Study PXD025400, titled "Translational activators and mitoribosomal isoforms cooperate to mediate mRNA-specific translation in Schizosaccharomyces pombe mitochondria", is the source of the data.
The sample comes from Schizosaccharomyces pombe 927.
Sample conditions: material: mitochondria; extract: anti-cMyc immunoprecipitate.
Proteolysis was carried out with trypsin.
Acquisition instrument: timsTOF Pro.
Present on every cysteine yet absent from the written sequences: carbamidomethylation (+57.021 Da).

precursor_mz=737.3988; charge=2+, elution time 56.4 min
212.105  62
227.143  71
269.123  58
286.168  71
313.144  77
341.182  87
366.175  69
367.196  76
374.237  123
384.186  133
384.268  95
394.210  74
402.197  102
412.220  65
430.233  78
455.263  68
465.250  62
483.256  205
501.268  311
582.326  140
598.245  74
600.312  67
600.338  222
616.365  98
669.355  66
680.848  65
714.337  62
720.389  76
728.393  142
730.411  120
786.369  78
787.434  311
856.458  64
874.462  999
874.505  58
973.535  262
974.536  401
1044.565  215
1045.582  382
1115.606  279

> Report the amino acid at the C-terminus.
That is lysine (K).

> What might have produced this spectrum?
VGTTAAVSGNLENIK - 0.99

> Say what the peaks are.
y3 = 374.237 | y5 = 616.365 | y6 = 730.411 | y7 = 787.434 | y8 = 874.462 | y9 = 973.535 | y10 = 1044.565 | y11 = 1115.606 | b5 = 430.233 | b6 = 501.268 | b7 = 600.338 | y8-H2O = 856.458 | y12-NH3++ = 600.312 | b4-H2O = 341.182 | b5-H2O = 412.220 | b6-H2O = 483.256 | b7-H2O = 582.326 | b8-H2O = 669.355 | p-H2O++ = 728.393

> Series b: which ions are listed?
b5, b6 and b7.